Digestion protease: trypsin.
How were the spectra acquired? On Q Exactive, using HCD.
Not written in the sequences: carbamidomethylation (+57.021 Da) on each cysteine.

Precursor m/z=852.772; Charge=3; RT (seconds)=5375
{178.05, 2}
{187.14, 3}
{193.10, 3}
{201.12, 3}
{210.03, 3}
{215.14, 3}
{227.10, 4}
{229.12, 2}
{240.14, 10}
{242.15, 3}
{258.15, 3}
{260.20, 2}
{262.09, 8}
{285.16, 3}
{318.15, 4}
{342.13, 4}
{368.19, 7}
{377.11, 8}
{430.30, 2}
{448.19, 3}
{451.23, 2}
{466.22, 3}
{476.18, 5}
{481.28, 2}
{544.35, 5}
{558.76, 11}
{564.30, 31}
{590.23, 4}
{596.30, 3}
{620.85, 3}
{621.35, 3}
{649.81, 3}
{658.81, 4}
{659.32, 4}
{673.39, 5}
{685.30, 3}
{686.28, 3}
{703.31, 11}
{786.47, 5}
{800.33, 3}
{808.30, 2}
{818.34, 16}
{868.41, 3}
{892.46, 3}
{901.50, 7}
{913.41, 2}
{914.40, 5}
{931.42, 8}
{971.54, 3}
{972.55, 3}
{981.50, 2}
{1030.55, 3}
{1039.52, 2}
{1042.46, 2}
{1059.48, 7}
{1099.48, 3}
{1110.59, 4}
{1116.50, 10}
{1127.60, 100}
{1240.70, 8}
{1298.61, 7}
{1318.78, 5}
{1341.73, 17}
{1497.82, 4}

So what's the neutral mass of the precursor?
Using (m/z − 1.00728) × 3, the mass is 2555.294 Da.

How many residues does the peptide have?
Number of residues: 23.

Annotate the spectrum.
y2 260.20; y3²⁺ 187.14; y4 430.30; y5 544.35; y6 673.39; y7 786.47; y8 901.50; y9 1030.55; y10 1127.60; y10²⁺ 564.30; y11²⁺ 620.85; y12 1341.73; y14 1497.82; b2 262.09; b3 377.11; b4 476.18; b5 590.23; b6 703.31; b7 818.34; b8 931.42; b9 1059.48; b10 1116.50; b6-H2O 685.30; b6-NH3 686.28; b7-H2O 800.33; b8-H2O 913.41; b8-NH3 914.40; b9-NH3 1042.46; b10-NH3 1099.48; b12-H2O 1298.61; a4 448.19; internal-VT 201.12; internal-TL 215.14; internal-PE 227.10; internal-LD 229.12; internal-GVT-H2O 240.14; internal-IQ 242.15; internal-GVT 258.15; internal-QGV 285.16; internal-PED 342.13; y11²⁺ M+1 621.35

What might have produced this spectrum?
  TCDVNLDIQGVTLPEDLENGLLK (prob. 99%)

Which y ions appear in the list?
y2, y3, y4, y5, y6, y7, y8, y9, y10, y11, y12 and y14.

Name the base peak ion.
m/z 1127.60 is identified as y10, representing the last 10 residues (PEDLENGLLK), charge 1+.

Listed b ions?
b2, b3, b4, b5, b6, b7, b8, b9 and b10.

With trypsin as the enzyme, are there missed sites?
Count: 0.